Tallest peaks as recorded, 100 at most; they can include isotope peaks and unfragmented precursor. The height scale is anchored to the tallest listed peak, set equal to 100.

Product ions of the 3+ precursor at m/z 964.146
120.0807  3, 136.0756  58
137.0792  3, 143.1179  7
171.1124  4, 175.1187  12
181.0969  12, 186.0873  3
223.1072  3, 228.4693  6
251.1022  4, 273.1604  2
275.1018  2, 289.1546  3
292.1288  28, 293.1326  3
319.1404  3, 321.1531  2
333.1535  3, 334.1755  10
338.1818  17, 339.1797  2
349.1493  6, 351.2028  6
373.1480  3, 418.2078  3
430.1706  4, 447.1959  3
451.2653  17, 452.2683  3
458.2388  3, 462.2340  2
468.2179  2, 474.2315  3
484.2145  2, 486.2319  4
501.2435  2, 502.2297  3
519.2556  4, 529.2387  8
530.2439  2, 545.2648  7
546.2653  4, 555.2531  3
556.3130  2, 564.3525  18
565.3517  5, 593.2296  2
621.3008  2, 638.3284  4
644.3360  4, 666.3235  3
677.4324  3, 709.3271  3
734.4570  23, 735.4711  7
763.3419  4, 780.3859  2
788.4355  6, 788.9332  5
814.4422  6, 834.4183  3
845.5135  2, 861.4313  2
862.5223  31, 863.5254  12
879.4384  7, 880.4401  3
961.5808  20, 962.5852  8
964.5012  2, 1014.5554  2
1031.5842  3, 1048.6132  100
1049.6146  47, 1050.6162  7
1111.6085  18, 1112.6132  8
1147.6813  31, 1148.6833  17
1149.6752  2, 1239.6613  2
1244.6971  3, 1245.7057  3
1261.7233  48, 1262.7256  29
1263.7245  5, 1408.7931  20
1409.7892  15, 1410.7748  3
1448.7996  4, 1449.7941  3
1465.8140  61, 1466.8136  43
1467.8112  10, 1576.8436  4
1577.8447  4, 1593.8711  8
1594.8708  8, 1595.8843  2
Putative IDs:
1. SYVSEPELATLSGDMAQPSLGLVGPESR	0.90
Intensity explained: 13%; Backbone bonds with an ion: 8 of 27; Source protein: Pleckstrin homology domain-containing family A member 7 (PLEKHA7, Q6IQ23); Protein positions: 983-1010; Organism: Homo sapiens; Neutral mass: 2889.416 Da
Identified fragments:
ion	m/z
Y immonium	136.0756
y11	1111.6085
y1	175.1187
y11+i	1112.6132
y5	545.2648
y8	814.4422
b2	251.1022
y6	644.3360
y5+i	546.2653
Y immonium+i	137.0792
a2	223.1072
y11^2	556.3130
y12	1239.6613
y10	1014.5554
Likely interfering peptide: GLYQGFNVSVQGIIIYR (2+), giving b2 171.1124, b3 334.1755, y2 338.1818, y3 451.2653, b4 462.2340, b5 519.2556, y4 564.3525, b6 666.3235, y5 677.4324, y6 734.4570, b8 879.4384, y8 961.5808, y9 1048.6132, y10 1147.6813, y11 1261.7233, y12 1408.7931, y13 1465.8140, y14 1593.8711

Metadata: The biological source of the sample is Homo sapiens. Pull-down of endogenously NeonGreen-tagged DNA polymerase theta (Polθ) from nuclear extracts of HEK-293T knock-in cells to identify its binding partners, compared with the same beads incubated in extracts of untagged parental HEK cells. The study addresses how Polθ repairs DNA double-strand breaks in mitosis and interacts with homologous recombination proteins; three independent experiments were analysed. Recorded for this sample: strain: HEK-293T; material: nuclear extract; extract: mNeonGreen-Trap immunoprecipitation. The protease here was trypsin. Spectra were recorded on Orbitrap Exploris 480 using HCD fragmentation.